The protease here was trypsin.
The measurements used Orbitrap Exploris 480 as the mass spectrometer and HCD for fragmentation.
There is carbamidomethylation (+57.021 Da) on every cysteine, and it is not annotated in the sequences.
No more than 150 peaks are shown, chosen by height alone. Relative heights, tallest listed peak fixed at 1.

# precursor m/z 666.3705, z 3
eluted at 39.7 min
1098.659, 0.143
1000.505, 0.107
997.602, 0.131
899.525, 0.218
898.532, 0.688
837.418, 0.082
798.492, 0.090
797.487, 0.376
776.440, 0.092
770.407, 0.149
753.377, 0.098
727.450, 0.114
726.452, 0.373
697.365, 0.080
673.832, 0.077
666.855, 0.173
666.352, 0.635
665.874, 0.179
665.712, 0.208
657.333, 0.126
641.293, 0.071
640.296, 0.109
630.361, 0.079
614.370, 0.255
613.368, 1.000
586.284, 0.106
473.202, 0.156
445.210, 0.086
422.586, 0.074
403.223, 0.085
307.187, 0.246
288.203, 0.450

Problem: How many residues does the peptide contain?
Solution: Its length is 19 residues.

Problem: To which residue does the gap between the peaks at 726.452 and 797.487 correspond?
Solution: Subtraction gives 71.035, which matches the residue mass of alanine (A) (71.037).

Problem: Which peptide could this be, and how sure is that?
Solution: NSDGVIALETVTALPIDLR
Estimated probability: 99%
Alternatives: none

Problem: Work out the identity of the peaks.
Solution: 288.203 is y2; 307.187 is y5²⁺; 403.223 is y3; 473.202 is b5; 586.284 is b6; 613.368 is y5; 614.370 is y5 iso1; 640.296 is b7-NH3; 657.333 is b7; 726.452 is y6; 727.450 is y6 iso1; 753.377 is b8-NH3; 770.407 is b8; 797.487 is y7; 798.492 is y7 iso1; 898.532 is y8; 997.602 is y9; 1000.505 is b10; 1098.659 is y10

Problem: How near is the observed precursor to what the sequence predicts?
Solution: The calculated m/z is 666.3686, so the error is +2.8 ppm.